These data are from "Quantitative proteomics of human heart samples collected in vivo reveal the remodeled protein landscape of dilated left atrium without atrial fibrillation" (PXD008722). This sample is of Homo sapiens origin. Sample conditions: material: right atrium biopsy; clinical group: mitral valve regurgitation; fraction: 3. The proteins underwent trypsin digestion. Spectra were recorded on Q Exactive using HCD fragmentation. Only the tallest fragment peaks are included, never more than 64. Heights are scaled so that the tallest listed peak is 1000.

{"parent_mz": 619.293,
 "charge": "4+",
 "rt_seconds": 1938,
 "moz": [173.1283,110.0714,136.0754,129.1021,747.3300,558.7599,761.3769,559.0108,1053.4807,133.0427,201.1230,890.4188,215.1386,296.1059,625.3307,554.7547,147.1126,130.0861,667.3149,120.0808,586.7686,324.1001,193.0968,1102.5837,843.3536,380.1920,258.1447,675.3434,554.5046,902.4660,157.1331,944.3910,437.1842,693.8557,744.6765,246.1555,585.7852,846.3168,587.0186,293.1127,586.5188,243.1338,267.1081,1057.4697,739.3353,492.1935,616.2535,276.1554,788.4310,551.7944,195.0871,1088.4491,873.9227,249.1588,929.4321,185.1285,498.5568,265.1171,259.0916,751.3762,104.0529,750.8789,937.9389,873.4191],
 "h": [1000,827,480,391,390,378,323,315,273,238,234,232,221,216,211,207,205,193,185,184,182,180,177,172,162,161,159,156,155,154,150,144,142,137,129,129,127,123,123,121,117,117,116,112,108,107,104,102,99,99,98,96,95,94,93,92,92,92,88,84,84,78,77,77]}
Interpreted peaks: 147.1126 y1, 276.1554 y2, 675.3434 y5, 788.4310 y6, 902.4660 y7, 1102.5837 y9, 551.7944 y9++, 625.3307 y10++, 693.8557 y11++, 750.8789 y12++, 873.4191 y14++, 937.9389 y15++, 744.6765 y18+++, 558.7599 y18++++, 243.1338 b2, 380.1920 b3, 843.3536 b7, 1088.4491 b9, 129.1021 y1-H2O, 130.0861 y1-NH3, 258.1447 y2-H2O, 929.4321 y15-NH3++, 215.1386 a2, 104.0529 imm. M, 110.0714 imm. H, 120.0808 imm. F, 136.0754 imm. Y, 559.0108 y18++++ 13C, 751.3762 y12++ 13C, 873.9227 y14++ 13C
Possible peptides:
- IEHGYENMNHFTVNLNREEK 99%
Molecular formula: C106H160N32O35S
Monoisotopic mass: 2473.1445 Da
Intensity explained: 48%
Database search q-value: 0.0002
Protein match: Tripartite motif-containing protein 55 (TRIM55, Q9BYV6)
Residues: 300-319
Neutral mass: 2473.143 Da